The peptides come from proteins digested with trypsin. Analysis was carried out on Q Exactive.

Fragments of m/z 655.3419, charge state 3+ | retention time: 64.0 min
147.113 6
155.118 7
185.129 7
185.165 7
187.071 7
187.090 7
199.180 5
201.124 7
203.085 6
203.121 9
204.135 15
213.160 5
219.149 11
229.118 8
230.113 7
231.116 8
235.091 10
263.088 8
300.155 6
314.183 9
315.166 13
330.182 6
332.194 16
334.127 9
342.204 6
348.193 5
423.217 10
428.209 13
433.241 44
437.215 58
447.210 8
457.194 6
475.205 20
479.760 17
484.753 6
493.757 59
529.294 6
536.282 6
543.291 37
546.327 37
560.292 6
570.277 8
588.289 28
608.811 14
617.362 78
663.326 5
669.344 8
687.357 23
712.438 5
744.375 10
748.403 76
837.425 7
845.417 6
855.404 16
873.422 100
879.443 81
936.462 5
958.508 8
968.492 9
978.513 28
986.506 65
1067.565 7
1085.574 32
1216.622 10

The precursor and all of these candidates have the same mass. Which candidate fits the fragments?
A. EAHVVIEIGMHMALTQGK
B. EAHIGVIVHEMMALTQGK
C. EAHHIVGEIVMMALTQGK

EAHHIVGEIVMMALTQGK, candidate C. Matched b and y ions: 11 for A, 12 for B and 21 for C.

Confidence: secure
Ions assigned: 873.422 = b8, 879.443 = y8, 617.362 = y6, 748.403 = y7, 986.506 = b9, 493.757 = b9++, 437.215 = b8++, 433.241 = y4, 543.291 = b10++, 546.327 = y5, 1085.574 = b10, 978.513 = y9, 588.289 = b5, 687.357 = b6, 475.205 = b4, 855.404 = b8-H2O, 332.194 = y3, 204.135 = y2, 608.811 = b11++, 315.166 = y3-NH3, 428.209 = b8-H2O++, 744.375 = b7, 1216.622 = b11, 235.091 = internal-MM-CO, 203.121 = internal-VM-CO, 334.127 = internal-MMA, 968.492 = b9-H2O, 314.183 = y3-H2O, 231.116 = internal-VM, 958.508 = a9, 263.088 = internal-MM, 447.210 = a4, 570.277 = b5-H2O, 669.344 = b6-H2O, 185.165 = internal-IV-CO, 1067.565 = b10-H2O, 185.129 = internal-AL, 187.071 = internal-GE, 230.113 = internal-TQ, 529.294 = y5-NH3, 342.204 = internal-EIV, 484.753 = b9-H2O++, 147.113 = y1, 300.155 = internal-GEI, 845.417 = a8, 457.194 = b4-H2O, 560.292 = a5, 203.085 = internal-MA, 213.160 = internal-IV